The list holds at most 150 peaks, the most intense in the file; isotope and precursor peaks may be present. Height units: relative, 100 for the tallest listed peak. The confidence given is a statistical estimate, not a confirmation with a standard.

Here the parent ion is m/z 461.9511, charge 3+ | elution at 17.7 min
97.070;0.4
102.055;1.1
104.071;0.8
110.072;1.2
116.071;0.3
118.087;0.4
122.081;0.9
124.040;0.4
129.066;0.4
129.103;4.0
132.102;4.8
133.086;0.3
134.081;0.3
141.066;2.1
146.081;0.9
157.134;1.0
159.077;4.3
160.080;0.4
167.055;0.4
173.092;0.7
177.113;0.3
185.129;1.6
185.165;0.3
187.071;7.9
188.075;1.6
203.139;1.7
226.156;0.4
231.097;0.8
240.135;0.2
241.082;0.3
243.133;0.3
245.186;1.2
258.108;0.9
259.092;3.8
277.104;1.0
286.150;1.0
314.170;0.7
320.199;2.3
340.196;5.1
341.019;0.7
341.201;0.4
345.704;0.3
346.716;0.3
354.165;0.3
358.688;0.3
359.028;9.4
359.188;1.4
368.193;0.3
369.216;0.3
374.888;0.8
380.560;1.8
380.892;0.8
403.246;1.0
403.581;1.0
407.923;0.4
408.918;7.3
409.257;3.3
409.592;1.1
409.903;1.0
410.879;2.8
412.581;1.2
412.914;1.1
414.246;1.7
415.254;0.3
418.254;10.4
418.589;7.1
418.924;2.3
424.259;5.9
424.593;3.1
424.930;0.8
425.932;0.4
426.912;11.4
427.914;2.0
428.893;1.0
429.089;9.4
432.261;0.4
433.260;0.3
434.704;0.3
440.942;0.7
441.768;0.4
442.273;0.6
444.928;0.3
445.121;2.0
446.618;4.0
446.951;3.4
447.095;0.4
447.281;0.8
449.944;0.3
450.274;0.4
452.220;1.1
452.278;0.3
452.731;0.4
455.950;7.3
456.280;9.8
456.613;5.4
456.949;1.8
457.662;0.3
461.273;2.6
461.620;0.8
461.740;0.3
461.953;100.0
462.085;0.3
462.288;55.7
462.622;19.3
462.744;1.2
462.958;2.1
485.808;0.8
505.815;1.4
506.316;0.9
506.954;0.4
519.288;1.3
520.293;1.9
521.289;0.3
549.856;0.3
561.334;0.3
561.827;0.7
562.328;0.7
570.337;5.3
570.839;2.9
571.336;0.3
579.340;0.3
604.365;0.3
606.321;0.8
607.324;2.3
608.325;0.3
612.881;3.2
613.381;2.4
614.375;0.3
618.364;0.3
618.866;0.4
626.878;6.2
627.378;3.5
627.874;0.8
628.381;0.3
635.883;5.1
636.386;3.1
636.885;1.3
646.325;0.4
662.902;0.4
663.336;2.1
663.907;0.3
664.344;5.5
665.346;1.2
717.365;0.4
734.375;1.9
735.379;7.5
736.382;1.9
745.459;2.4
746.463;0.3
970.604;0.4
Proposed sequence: REKPKSRKELI (near certain, 99%)
Modifications: none
Molecular formula: C60H110N20O17
Calculated monoisotopic mass: 1382.8358 Da
Precursor mass error: -3.1 ppm
Share of listed intensity explained: 54%
Cleavages seen: 8 of 10
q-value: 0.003
Organism: Homo sapiens
Order not shown by the fragments: P4-K5, S6-R7
Fragment annotation: 461.953 precursor^3+, 462.288 precursor^3+ 13C, 462.622 precursor^3+ 13C2, 456.280 precursor-NH3^3+, 455.950 precursor-H2O^3+, 626.878 b10^2+, 456.613 precursor-NH3^3+ 13C, 570.337 b9^2+, 132.102 y1, 627.378 b10^2+ 13C, 570.839 b9^2+ 13C, 745.459 y6, 320.199 b5^2+, 462.958 precursor^3+ 13C3, 456.949 precursor-NH3^3+ 13C2, 414.246 b3, 505.815 b8^2+, 245.186 y2, 102.055 Imm-E, 286.150 b2, 506.316 b8^2+ 13C, 627.874 b10^2+ 13C2, 485.808 y8^2+, 561.827 b9-NH3^2+, 562.328 b9-NH3^2+ 13C, 970.604 y8, 618.866 b10-NH3^2+ 13C, 441.768 b7^2+, 618.364 b10-NH3^2+, 628.381 b10^2+ 13C3, 746.463 y6 13C, 549.856 y9^2+, 614.375 y10^2+, 571.336 b9^2+ 13C2, 561.334 b9-H2O^2+

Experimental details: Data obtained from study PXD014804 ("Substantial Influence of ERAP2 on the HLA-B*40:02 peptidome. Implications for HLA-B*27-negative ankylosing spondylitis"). The analysed material came from Homo sapiens. Conditions of this sample: strain: HMy2.C1R transfected with HLA-B*40:02; material: B lymphoblastoid cells; extract: HLA class I-bound peptides (W6/32 immunoaffinity, acid elution). Note that the peptides were measured with no protease digestion. Instrument: Q Exactive, HCD.